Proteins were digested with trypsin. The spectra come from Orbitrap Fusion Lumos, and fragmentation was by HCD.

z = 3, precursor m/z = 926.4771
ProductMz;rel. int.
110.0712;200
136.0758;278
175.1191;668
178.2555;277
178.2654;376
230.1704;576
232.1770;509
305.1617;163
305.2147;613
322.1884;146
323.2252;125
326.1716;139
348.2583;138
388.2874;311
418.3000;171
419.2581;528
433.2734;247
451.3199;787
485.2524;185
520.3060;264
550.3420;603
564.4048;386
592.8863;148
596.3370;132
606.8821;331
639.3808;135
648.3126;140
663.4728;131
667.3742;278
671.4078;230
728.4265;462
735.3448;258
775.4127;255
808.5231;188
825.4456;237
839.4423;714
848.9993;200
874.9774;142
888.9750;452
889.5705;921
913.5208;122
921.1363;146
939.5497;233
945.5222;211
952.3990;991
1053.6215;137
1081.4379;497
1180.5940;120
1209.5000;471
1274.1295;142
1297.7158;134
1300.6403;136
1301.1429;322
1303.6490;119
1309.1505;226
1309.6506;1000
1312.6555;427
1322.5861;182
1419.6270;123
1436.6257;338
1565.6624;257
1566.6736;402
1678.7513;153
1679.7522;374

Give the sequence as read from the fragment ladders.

Charge 3+ and m/z 926.4771 put the neutral mass of the precursor at 2776.409 Da.

y ladder (C-terminus first), start = water + proton (19.018):
y1 175.1191: +156.1013 = R
y2 322.1884: +147.0693 = F
y3 485.2524: +163.0640 = Y
y4 648.3126: +163.0602 = Y
y5 735.3448: +87.0322 = S
y7 952.3990: +217.0542 = a gap that may be C(+57.02) + G (this step gives no order)
y8 1081.4379: +129.0389 = E
y9 1209.5000: +128.0621 = Q
y10 1322.5861: +113.0861 = L/I
y11 1436.6257: +114.0396 = N
y12 1565.6624: +129.0367 = E
y13 1678.7513: +113.0889 = L/I
Taking the last y ion from MH+ leaves 1098.67 = residues left unassigned

Reading the b ions from the N-terminus, with a proton (1.007) as the start:
b1 419.2581: +418.2508 = N with the terminal +304.21
b2 520.3060: +101.0479 = T
b3 667.3742: +147.0682 = F

b 667.3742 plus y 1678.7513 differs from the neutral mass plus two protons by 432.30 = K(+304.21)

Together the steps give [TMTpro]-NTFK[TMTpro]LENLQE[217.0542 Da]SYYFR, with each open stretch written as its mass. Any L could be I.

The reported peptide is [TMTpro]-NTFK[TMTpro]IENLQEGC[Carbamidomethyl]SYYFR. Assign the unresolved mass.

Gap 217.0542 -> GC[Carbamidomethyl] (217.052)
Peptide mass: 2776.414 Da (calculated).

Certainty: 0.99
Fragment matches:
136.0758	Imm-Y
175.1191	y1
305.1617	y2-17
305.2147	whole tag
322.1884	y2
419.2581	b1
485.2524	y3
520.3060	b2
550.3420	b4^2+
606.8821	b5^2+
639.3808	a3
648.3126	y4
667.3742	b3
671.4078	b6^2+
728.4265	b7^2+
735.3448	y5
848.9993	b9^2+
913.5208	b10^2+
952.3990	y7
1081.4379	y8
1209.5000	y9
1322.5861	y10
1436.6257	y11
1565.6624	y12
1566.6736	y12 isotope
1678.7513	y13